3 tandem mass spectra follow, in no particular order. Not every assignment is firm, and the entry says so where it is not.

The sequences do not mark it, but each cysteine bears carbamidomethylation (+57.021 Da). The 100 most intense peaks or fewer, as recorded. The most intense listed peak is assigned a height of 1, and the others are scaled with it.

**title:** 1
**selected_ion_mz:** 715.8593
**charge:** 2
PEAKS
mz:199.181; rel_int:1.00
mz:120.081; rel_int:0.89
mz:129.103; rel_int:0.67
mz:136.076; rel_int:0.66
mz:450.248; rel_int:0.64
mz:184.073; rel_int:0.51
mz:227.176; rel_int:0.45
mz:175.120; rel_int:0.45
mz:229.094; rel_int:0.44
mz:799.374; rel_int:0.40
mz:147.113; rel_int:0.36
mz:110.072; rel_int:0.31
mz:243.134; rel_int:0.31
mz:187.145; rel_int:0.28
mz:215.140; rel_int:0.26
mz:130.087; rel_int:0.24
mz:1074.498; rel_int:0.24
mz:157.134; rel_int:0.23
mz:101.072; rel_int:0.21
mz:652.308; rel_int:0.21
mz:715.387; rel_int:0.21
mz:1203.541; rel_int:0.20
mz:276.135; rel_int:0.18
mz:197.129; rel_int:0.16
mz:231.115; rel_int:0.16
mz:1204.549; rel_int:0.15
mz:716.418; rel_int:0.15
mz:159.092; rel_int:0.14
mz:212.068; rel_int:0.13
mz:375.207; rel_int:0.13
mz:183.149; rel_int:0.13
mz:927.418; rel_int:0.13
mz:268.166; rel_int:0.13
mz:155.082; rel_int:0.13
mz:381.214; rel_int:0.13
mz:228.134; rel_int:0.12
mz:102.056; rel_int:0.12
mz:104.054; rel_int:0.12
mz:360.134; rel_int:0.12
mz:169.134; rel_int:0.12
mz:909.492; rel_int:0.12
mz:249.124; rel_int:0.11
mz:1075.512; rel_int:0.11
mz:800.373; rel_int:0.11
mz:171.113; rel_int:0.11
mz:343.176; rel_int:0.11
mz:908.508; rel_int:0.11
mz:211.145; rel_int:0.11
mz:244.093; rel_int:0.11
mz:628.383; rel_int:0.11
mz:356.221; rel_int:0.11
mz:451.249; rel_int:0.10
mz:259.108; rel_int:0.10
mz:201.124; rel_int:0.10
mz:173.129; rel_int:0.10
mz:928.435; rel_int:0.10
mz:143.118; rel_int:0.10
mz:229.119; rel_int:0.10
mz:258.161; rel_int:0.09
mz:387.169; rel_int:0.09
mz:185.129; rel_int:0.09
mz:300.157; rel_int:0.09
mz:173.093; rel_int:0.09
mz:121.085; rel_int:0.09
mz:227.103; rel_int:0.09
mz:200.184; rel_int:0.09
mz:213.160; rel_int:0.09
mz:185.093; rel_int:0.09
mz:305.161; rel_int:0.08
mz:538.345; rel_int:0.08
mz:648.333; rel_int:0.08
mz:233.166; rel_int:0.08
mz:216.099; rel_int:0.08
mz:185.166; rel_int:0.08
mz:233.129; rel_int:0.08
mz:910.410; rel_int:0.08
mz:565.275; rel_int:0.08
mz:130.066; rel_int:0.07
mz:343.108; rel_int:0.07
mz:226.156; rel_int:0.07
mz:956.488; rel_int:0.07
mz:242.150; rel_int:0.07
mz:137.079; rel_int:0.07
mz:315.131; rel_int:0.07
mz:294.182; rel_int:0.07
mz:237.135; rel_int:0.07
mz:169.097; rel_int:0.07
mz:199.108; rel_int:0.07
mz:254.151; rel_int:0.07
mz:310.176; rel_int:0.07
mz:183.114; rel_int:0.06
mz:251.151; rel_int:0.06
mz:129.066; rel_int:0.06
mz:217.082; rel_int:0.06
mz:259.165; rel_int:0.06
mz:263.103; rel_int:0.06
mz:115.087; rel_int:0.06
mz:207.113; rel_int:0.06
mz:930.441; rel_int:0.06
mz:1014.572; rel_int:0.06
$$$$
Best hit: IIEFQFSDGAFR isolated at M+1 (0.99)
PTMs: none | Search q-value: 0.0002 | Protein: Ribosome quality control complex subunit 2 (NCU09191, Q1K6E8) | Protein positions: 98-109 | Observed mass: 1429.704 Da (M+1 peak)
Explained peaks: 101.072 imm(Q), 102.056 imm(E), 120.081 imm(F), 121.085 imm(F) isotope, 175.120 y1, 199.181 a2, 200.184 a2 isotope, 227.176 b2, 244.093 internal DGA, 276.135 internal GAF, 305.161 y2-NH3, 356.221 b3, 450.248 y4, 451.249 y4 isotope, 565.275 y5, 652.308 y6, 799.374 y7, 800.373 y7 isotope, 910.410 y8-NH3, 1074.498 y9, 1203.541 y10, 1204.549 y10 isotope

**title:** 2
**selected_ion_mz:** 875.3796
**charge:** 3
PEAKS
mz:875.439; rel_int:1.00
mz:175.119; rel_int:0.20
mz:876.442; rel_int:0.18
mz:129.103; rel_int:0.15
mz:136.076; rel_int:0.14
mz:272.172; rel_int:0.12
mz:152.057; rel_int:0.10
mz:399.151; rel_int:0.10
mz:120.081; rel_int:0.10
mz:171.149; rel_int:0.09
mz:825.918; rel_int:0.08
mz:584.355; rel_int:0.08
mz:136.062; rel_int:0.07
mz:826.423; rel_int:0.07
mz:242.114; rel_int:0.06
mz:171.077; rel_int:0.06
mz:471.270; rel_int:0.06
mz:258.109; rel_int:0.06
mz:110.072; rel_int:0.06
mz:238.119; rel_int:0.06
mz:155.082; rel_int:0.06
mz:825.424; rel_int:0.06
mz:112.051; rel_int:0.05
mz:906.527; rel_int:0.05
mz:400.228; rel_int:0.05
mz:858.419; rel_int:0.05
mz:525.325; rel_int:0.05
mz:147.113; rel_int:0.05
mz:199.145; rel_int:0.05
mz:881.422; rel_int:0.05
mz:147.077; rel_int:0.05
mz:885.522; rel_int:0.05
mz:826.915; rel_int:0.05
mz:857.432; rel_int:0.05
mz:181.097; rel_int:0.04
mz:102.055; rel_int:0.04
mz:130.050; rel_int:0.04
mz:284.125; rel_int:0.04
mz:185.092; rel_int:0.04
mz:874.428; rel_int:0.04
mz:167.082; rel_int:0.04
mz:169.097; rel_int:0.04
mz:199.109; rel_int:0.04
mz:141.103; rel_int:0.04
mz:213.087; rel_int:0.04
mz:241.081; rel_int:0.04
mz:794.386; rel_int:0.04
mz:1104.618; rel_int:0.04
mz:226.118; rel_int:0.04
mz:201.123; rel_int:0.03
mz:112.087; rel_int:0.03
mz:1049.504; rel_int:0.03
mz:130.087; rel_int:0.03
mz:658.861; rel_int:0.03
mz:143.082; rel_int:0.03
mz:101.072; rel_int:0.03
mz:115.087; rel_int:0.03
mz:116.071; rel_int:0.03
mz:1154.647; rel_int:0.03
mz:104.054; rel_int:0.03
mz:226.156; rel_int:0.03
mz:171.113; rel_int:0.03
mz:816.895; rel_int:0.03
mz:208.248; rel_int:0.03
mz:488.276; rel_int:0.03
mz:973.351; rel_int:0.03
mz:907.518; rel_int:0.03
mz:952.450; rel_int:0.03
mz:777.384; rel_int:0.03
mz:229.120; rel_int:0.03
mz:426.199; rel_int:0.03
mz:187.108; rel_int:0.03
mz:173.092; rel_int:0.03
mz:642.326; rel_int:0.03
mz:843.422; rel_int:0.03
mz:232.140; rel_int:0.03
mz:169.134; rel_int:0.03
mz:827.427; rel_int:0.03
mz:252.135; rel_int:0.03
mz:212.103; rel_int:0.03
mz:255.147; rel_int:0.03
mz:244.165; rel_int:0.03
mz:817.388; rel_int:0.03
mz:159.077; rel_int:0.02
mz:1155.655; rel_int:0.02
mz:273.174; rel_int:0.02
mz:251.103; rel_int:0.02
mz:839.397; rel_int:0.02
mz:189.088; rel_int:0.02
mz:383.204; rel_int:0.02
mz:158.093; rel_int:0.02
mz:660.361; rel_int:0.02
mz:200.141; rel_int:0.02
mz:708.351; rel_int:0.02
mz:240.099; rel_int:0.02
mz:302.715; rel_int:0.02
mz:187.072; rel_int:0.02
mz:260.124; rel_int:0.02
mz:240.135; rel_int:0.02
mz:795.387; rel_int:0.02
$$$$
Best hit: HNNS[Phospho]DMYEPGEDPTASTIIAPQR isolated at M+1 (0.55); or HNNSDMY[Phospho]EPGEDPTASTIIAPQR isolated at M+1 (0.30)
The fragments leave the site open.
Protein: Double-strand-break repair protein rad21 (NCU03291, Q7SDW4) | Protein positions: 322-344 | Observed mass: 2623.117 Da (M+1 peak)
Explained peaks (first sequence): 101.072 imm(Q), 102.055 imm(E), 104.054 imm(M), 110.072 imm(H), 112.087 imm(R-NH3), 136.076 imm(Y), 158.093 y1-NH3, 175.119 y1, 383.204 y3-NH3, 400.228 y3, 471.270 y4, 584.355 y5, 885.522 y8, 973.351 b8-H3PO4, 1154.647 y11, 1155.655 y11 isotope

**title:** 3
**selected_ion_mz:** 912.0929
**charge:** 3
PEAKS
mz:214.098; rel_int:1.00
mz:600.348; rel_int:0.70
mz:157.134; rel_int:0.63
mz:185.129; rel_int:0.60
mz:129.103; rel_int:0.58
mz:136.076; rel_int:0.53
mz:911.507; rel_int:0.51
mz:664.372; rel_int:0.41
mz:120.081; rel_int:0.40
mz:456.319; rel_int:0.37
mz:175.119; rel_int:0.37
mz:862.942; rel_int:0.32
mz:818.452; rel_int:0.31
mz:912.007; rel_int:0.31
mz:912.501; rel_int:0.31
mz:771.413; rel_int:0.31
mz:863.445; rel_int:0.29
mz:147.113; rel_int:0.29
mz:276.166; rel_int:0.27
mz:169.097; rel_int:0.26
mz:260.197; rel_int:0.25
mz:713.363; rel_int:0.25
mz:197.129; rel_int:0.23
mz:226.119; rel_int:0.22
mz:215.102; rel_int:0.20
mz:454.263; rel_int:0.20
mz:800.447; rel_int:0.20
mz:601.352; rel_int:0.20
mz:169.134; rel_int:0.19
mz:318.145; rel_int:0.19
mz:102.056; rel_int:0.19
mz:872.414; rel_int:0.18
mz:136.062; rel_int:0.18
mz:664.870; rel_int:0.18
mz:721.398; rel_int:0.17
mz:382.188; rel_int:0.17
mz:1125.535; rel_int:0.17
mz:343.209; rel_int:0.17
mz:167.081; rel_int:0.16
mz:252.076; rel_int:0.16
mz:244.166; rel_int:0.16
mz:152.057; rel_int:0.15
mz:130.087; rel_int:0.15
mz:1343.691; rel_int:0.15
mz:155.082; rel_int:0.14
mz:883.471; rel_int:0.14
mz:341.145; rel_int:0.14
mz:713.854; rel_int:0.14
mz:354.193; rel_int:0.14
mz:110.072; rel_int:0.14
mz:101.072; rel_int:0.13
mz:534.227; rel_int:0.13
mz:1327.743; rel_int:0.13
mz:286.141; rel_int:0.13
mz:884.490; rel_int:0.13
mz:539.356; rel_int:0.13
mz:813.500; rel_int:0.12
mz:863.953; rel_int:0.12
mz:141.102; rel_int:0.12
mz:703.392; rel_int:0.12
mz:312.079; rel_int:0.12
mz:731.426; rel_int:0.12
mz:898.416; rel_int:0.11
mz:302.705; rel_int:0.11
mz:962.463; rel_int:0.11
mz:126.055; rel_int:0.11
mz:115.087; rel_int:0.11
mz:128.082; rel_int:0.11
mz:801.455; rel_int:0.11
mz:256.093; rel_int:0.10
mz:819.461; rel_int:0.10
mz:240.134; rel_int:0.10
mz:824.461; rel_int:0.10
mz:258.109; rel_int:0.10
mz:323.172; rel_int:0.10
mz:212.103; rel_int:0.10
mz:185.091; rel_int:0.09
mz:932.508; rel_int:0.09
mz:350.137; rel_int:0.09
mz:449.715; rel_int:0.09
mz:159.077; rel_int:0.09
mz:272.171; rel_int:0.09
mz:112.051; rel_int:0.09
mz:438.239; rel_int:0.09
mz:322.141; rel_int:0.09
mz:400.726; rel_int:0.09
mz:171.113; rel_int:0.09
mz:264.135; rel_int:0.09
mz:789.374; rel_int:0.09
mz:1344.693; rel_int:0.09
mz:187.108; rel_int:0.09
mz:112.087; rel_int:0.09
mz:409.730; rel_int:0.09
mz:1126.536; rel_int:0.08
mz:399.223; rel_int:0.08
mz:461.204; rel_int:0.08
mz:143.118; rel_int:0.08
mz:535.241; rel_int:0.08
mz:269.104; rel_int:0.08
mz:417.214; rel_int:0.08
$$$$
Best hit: DSASSFTAPSPPTAAS[Phospho]FVNPPPPSPAR isolated at M+1 (0.10); or DSASSFTAPS[Phospho]PPTAASFVNPPPPSPAR isolated at M+1 (0.10); or DSAS[Phospho]SFTAPSPPTAASFVNPPPPSPAR isolated at M+1 (0.10); or DSASS[Phospho]FTAPSPPTAASFVNPPPPSPAR isolated at M+1 (0.10)
The fragments leave the site open.
Observed mass: 2733.257 Da (M+1 peak)
Explained peaks (first sequence): 112.087 imm(R-NH3), 120.081 imm(F), 175.119 y1, 256.093 b3-H2O, 343.209 y3, 400.726 y8-H2O 2+, 409.730 y8 2+, 703.392 y7-H2O, 721.398 y7, 800.447 y8-H2O, 801.455 y8-H2O isotope, 818.452 y8, 819.461 y8 isotope

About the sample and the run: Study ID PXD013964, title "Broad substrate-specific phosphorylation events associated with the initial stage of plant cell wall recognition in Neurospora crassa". The biological material was derived from Neurospora crassa. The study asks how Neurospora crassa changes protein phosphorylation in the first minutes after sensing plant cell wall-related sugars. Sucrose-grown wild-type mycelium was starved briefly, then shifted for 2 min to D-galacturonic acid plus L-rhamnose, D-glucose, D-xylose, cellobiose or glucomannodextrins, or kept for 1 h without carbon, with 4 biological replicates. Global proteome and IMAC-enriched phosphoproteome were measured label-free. Enzyme used for proteolysis: trypsin. What were the spectra measured on? Q Exactive.